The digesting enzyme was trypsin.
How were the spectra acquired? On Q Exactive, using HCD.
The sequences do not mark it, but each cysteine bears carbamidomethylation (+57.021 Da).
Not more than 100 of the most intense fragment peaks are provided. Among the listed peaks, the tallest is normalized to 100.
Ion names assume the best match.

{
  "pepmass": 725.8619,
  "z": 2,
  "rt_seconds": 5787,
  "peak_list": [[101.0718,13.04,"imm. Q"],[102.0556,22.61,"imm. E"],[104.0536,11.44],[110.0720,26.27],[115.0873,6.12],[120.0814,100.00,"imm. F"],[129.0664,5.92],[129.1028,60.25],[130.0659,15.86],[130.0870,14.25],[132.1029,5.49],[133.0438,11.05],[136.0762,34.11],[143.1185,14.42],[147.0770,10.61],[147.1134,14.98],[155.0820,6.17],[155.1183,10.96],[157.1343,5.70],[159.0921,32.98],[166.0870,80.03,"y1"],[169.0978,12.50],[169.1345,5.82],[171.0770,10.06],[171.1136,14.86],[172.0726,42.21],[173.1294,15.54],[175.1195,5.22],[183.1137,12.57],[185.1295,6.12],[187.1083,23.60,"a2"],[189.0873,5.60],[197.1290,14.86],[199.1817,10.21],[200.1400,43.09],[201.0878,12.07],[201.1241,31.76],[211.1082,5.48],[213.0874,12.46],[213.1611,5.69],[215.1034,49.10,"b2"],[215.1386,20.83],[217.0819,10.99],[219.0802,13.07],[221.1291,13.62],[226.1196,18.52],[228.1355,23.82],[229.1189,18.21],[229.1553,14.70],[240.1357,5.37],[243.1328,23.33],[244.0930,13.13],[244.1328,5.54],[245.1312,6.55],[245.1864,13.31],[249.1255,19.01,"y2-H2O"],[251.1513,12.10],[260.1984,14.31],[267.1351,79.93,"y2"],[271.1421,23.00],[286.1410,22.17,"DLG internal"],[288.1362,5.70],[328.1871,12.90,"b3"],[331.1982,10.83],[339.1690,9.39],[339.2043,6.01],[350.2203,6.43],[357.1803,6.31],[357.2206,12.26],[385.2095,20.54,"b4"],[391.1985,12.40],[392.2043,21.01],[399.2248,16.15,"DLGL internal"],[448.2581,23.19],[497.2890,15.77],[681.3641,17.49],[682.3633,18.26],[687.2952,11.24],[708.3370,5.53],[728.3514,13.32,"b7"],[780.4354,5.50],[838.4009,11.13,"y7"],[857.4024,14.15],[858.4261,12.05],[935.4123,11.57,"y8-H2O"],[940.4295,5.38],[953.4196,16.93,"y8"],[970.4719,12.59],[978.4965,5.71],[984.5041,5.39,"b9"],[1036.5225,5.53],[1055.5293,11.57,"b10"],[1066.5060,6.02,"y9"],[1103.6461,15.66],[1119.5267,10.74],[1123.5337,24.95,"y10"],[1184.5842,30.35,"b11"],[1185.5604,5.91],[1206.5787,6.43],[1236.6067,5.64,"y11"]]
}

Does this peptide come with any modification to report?
No, there is none to report.

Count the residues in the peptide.
Its length is 13 residues.

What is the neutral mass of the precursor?
Applying (m/z − 1.00728) × 2 yields 1449.709 Da.

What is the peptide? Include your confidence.
VDLGLDDKQAETF (confidence 0.99)

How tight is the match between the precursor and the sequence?
The m/z should be 725.8566 in theory, so the error is +7.2 ppm.

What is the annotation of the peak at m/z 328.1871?
That peak, m/z 328.1871, is b3: the first 3 residues (VDL), charge 1+.

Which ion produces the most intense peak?
m/z 120.0814 = imm. F; the immonium ion of phenylalanine.

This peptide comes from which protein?
EF-hand domain-containing protein (NEMVEDRAFT_v1g74684, A7RJ74), residues 27 to 39.